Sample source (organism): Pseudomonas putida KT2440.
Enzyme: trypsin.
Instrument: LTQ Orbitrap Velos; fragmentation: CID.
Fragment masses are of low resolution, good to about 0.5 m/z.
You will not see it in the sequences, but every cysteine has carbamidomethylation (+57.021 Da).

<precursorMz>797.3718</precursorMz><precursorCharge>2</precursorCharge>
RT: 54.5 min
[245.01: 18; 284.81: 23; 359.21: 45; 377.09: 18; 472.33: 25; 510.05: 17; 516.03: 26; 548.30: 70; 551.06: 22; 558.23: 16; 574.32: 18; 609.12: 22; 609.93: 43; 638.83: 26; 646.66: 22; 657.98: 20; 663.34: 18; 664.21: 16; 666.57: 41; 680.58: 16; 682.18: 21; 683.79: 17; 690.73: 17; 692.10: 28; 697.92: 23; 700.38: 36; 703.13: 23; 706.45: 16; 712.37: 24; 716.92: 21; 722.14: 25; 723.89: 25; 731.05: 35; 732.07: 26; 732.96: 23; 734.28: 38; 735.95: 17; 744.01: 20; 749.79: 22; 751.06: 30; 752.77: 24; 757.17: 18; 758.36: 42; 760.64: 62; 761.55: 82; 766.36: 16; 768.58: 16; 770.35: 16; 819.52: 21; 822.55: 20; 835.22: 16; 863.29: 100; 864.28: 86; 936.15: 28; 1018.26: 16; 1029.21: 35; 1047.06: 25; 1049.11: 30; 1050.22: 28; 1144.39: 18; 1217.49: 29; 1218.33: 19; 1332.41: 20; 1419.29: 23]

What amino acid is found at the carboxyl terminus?
Arginine, written R.

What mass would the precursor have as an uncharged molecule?
1592.729 Da, where the mass equals 2 times (m/z − 1.00728).

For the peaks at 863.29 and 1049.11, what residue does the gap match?
The step is 185.82; tryptophan (W) has residue mass 186.08 and matches it.

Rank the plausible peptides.
FNDPAWSNNPLYR
Confidence: confident, 99%

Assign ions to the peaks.
245.01: b2-NH3+, 359.21: b3-H2O+, 377.09: b3+, 548.30: y4+, 609.12: y10++, 666.57: y11++, 723.89: y12++, 731.05: b6+, 863.29: y7+, 1049.11: y8+, 1217.49: y10+, 1218.33: y10+ isotope, 1332.41: y11+

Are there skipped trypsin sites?
No, none.

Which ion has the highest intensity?
The annotation at m/z 863.29 is y7+, which stands for the last 7 residues (SNNPLYR), charge 1+.

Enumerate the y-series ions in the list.
y4, y7, y8, y10, y11 and y12.

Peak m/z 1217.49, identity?
It is y10+ at m/z 1217.49: the last 10 residues (PAWSNNPLYR), charge 1+.